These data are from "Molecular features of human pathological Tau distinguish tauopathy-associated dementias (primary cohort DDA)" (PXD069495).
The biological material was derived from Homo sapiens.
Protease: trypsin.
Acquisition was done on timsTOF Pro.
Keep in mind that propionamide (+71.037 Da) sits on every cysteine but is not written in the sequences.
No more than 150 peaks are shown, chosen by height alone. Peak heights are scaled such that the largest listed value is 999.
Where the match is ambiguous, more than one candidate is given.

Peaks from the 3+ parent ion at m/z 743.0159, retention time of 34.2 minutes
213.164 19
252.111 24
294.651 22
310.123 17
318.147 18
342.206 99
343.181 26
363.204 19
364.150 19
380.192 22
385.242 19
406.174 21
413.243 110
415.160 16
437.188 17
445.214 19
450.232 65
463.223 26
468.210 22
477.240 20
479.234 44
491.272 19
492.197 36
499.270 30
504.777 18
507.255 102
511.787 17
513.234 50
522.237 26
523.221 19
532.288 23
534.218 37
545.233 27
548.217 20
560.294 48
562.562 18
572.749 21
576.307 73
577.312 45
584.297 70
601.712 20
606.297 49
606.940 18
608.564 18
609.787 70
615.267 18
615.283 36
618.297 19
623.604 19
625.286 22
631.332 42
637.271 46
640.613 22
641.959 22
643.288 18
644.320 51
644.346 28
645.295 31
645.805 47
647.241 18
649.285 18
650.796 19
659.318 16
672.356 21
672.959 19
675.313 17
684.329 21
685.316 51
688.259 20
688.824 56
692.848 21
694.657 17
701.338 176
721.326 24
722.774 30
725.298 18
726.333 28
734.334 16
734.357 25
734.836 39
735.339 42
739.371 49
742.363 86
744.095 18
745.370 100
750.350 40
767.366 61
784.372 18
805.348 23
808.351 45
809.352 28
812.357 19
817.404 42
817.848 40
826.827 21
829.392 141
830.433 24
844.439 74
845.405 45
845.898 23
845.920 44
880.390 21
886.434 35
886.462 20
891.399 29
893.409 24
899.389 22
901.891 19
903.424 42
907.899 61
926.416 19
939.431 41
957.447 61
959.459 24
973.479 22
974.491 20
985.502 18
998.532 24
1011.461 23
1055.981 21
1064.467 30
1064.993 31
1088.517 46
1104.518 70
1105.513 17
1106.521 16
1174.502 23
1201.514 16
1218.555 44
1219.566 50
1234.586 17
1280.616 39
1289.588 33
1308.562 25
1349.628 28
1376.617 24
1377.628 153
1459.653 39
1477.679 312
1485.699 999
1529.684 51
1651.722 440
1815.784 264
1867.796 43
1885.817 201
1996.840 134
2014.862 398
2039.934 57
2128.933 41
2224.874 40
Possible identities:
1. VIEAYCTSANFQQGHGSSTR, probability 99%
PTMs: only the fixed ones; Molecular formula: C93H143N29O33S; Monoisotopic mass: 2226.0124 Da; Bonds covered: 17 of 19; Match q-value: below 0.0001; Organism: Homo sapiens; Order taken from the database: S18-R20
Peak labels: 213.164 = b2; 252.111 = internal GHG; 342.206 = b3; 363.204 = y3; 364.150 = internal EAY; 385.242 = a4; 413.243 = b4; 450.232 = y4; 479.234 = y9²⁺; 507.255 = y5; 576.307 = b5; 577.312 = b5 13C; 609.787 = y11²⁺; 644.320 = y6; 645.295 = y12²⁺; 688.824 = y13²⁺; 701.338 = y7; 750.350 = b6; 812.357 = y8-NH3; 817.848 = y15-NH3²⁺; 829.392 = y8; 880.390 = b16-H2O²⁺; 899.389 = y16-NH3²⁺; 907.899 = y16²⁺; 939.431 = y9-H2O; 957.447 = y9; 1055.981 = y19-NH3²⁺; 1064.467 = y19²⁺; 1104.518 = y10; 1105.513 = y10 13C; 1106.521 = y10 13C2; 1201.514 = y11-NH3; 1218.555 = y11; 1219.566 = y11 13C; 1289.588 = y12; 1376.617 = y13; 1459.653 = y14-H2O; 1477.679 = y14; 1651.722 = y15; 1867.796 = y17-H2O; 1885.817 = y17; 1996.840 = y18-H2O; 2014.862 = y18